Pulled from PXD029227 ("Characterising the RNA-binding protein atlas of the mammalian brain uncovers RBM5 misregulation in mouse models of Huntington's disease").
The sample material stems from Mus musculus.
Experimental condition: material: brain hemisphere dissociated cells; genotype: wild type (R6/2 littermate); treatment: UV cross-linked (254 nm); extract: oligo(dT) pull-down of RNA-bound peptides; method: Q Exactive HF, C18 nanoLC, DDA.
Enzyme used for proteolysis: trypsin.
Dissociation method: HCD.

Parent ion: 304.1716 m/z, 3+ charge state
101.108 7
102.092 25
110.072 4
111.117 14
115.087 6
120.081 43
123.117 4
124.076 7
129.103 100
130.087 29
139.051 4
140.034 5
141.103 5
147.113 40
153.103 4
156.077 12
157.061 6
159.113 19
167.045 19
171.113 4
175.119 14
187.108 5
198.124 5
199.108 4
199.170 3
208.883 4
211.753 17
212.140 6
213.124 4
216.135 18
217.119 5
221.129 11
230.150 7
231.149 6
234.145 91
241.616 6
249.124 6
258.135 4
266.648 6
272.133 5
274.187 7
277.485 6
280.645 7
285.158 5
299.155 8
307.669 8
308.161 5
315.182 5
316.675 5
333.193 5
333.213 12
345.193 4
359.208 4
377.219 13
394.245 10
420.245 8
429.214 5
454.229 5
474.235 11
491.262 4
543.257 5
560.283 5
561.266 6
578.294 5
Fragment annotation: y1 (147.113) | y2 (234.145) | y3 (333.213) | y4 (420.245) | b2 (230.150) | b3 (377.219) | b4 (491.262) | b5 (578.294) | y1-H2O (129.103) | y1-NH3 (130.087) | y2-H2O (216.135) | y2-NH3 (217.119) | b2-H2O (212.140) | b2-NH3 (213.124) | b3-H2O (359.208) | b4-NH3 (474.235) | b5-H2O (560.283) | b5-NH3 (561.266) | b5-H2O++ (280.645) | a1 (101.108) | internal-SV-CO (159.113) | internal-SV (187.108) | internal-TF-CO (221.129) | internal-TF (249.124) | F immonium (120.081)
Likeliest peptide: KTFNSVSK
Confidence: 99%
Modified residues: none | Precursor mass error: +1.1 ppm | Bonds covered: 6 of 7 | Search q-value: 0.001 | Precursor neutral mass: 909.493 Da